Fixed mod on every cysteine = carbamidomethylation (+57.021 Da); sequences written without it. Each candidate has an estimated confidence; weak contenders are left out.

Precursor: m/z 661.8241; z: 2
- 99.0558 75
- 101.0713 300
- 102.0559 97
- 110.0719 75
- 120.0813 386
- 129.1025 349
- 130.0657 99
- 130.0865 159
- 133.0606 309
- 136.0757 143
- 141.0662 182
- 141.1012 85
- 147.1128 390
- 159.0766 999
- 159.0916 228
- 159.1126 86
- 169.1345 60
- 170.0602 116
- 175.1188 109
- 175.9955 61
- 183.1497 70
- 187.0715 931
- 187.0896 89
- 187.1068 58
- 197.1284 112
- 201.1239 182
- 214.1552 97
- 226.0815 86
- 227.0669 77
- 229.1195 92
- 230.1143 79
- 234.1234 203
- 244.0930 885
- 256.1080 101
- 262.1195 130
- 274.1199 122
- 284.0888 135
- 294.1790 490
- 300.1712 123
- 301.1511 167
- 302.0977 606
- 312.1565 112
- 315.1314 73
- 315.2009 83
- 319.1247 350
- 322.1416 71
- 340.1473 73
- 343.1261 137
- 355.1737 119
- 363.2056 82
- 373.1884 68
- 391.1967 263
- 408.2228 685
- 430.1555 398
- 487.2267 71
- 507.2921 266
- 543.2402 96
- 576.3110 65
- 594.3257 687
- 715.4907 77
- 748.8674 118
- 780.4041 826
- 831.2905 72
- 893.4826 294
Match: DADQIWSVNFK - 0.99
Mods: none | Elemental formula: C60H87N15O19 | Calculated monoisotopic mass: 1321.6303 Da | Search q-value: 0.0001 | Protein: Cell division control protein 4 (CDC4, P07834) | Protein's organism: Saccharomyces cerevisiae | Precursor neutral mass: 1321.634 Da | Order not shown by the fragments: D1-A2
Ion assignments:
159.08 → a2
187.07 → b2
244.09 → internal DQ
780.40 → y6
594.33 → y5
408.22 → y3
302.10 → b3
294.18 → y2
430.16 → b4
147.11 → y1
120.08 → imm. F
129.10 → y1-H2O
101.07 → imm. Q
893.48 → y7
507.29 → y4
391.20 → y3-NH3
159.09 → imm. W
234.12 → internal NF-CO
301.15 → internal SVN
130.09 → y1-NH3
284.09 → b3-H2O
262.12 → internal NF
300.17 → internal IW
274.12 → internal WS
355.17 → internal WSV-H2O
256.11 → internal WS-H2O
543.24 → b5
159.11 → internal SV-CO
315.13 → internal ADQ
487.23 → internal WSVN
373.19 → internal WSV
576.31 → y5-H2O
187.11 → internal SV

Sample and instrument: The specimen is from Saccharomyces cerevisiae. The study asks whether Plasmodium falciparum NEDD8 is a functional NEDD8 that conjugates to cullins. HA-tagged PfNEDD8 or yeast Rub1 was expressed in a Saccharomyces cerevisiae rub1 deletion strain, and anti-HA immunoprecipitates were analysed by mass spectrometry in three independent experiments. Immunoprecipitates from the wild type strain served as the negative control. Proteins were subjected to digestion with trypsin. Tandem mass spectra were obtained on Q Exactive HF by means of HCD fragmentation.